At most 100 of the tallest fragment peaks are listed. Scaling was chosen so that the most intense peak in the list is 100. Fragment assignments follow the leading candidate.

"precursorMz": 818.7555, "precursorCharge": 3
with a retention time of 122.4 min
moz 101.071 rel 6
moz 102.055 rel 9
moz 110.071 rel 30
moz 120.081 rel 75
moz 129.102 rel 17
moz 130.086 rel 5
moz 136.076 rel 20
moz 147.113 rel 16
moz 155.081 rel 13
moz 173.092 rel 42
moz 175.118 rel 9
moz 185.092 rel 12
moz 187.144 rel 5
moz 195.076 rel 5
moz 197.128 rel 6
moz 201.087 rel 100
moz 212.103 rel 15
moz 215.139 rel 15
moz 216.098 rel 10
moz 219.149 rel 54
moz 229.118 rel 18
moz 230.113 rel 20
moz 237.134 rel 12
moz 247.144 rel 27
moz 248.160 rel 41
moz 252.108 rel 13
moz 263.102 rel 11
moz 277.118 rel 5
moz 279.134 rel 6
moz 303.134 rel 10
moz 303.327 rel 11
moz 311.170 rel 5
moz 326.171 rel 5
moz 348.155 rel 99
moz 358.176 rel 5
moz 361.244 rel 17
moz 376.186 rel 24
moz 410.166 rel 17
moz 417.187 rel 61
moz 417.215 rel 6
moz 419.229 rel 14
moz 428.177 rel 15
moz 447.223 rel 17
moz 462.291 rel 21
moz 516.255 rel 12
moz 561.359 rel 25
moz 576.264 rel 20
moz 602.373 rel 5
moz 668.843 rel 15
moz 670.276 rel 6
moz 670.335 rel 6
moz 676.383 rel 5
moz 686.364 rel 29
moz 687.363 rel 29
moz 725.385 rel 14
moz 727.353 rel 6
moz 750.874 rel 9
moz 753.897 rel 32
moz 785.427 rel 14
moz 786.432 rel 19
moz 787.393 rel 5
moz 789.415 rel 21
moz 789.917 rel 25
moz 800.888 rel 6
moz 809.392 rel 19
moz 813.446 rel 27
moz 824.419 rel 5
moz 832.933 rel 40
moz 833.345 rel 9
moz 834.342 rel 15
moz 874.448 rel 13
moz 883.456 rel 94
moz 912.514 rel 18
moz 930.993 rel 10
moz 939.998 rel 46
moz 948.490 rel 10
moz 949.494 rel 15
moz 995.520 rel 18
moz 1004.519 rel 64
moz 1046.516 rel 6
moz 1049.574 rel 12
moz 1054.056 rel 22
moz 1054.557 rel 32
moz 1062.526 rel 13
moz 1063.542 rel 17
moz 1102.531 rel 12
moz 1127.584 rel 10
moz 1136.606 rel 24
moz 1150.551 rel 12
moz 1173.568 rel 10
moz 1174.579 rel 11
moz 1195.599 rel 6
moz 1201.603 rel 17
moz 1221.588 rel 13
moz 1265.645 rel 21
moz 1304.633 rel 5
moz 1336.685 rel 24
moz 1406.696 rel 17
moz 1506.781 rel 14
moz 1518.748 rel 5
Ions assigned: [(102.06, "immonium E"), (110.07, "immonium H"), (120.08, "immonium F"), (129.10, "y1-H2O"), (130.09, "y1-NH3"), (147.11, "y1"), (173.09, "a2"), (187.14, "internal IT-CO"), (197.13, "internal IT-H2O"), (201.09, "b2"), (215.14, "internal IT"), (216.10, "internal SAG"), (219.15, "internal FV-CO"), (229.12, "internal VE"), (237.13, "internal HV"), (247.14, "internal FV"), (248.16, "y2"), (277.12, "internal EF"), (348.16, "b3"), (358.18, "internal EFV-H2O"), (361.24, "y3"), (376.19, "internal EFV"), (419.23, "a4"), (447.22, "b4"), (462.29, "y4"), (561.36, "y5"), (576.26, "b5"), (668.84, "y12^2"), (676.38, "y6"), (725.39, "y13^2"), (753.90, "y14^2"), (789.42, "y15^2"), (789.92, "y15^2 isotope"), (813.45, "y7"), (824.42, "y16-NH3^2"), (832.93, "y16^2"), (874.45, "y17-H2O^2"), (883.46, "y17^2"), (912.51, "y8"), (930.99, "y18-H2O^2"), (940.00, "y18^2"), (995.52, "y19-H2O^2"), (1004.52, "y19^2"), (1049.57, "y9"), (1054.06, "y20^2"), (1054.56, "y20^2 isotope"), (1127.58, "y21^2"), (1136.61, "y10"), (1265.65, "y11"), (1336.69, "y12"), (1506.78, "y14")]
Proposed peptide: AEFVEITSAGLAESHVHDVTITK
Confidence: near certain, 99%
Modified residues: none
Formula: C108H172N28O37
Error: +0.3 ppm
Share of listed intensity explained: 68%
Cleavages seen: 21 of 22
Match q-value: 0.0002
Observed mass: 2453.245 Da

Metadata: Proteins were digested with trypsin.